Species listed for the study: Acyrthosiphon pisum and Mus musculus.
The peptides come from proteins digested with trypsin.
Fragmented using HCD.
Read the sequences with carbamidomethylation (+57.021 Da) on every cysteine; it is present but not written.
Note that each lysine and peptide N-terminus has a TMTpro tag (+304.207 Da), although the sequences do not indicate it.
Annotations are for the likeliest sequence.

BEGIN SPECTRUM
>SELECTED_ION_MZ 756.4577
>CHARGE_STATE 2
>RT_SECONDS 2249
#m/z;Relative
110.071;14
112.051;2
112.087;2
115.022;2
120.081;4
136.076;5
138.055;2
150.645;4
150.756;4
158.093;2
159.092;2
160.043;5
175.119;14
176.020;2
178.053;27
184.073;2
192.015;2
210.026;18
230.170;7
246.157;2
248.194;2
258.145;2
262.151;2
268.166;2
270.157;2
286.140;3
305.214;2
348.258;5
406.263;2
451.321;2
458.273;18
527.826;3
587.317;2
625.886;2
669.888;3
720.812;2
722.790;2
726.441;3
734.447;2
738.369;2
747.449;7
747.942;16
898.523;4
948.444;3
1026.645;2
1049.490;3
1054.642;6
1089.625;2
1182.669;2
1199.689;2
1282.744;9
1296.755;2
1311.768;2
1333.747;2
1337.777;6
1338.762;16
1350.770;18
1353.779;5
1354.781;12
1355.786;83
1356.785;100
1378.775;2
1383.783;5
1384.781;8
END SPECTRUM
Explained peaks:
458.273 → y4
747.942 → parent-17^2
175.119 → y1
747.449 → parent-18^2
1054.642 → b4
527.826 → b4^2
406.263 → b1
305.214 → cleaved tag
158.093 → y1-17
1026.645 → a4
112.087 → imm R-17
625.886 → b6^2
587.317 → y5
262.151 → y2
1089.625 → y7-17
Match: TSKEPVSR
Confidence in the match: near certain, 98%
Modifications: only the fixed ones | Elemental formula: C53[13C]14H116N14[15N]4O20 | Mass error: +2.9 ppm | Protein: AP-2 complex subunit alpha-1 (Ap2a1, P17426) | Location: 960-967 | Taxon: Mus musculus